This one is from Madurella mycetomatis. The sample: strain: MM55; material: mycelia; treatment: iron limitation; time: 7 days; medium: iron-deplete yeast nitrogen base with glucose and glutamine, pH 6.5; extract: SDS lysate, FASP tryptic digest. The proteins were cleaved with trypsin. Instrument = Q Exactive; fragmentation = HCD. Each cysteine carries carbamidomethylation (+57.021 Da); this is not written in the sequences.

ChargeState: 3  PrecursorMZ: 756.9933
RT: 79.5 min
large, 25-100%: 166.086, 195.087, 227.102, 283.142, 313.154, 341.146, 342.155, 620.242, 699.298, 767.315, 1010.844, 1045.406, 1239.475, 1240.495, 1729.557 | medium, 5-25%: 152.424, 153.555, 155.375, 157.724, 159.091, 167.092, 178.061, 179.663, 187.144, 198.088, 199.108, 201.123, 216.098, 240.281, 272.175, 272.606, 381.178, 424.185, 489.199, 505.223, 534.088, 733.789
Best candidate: GHFYGHYDFDPENTLYFF [90%]
Modifications: none
Protein: Glycogen [starch] synthase (MMYC01_201455, A0A175WCW0)
Protein positions: 298-315
Protein's organism: Madurella mycetomatis
What each peak is: 166.09 (y1), 167.09 (a2), 195.09 (b2), 198.09 (int. NT-H2O), 199.11 (int. PE-CO), 216.10 (int. NT), 227.10 (int. PE), 313.15 (y2), 341.15 (b6-H2O++), 342.16 (b3), 489.20 (b8++), 505.22 (b4), 620.24 (b10++), 699.30 (b6), 1239.48 (b10)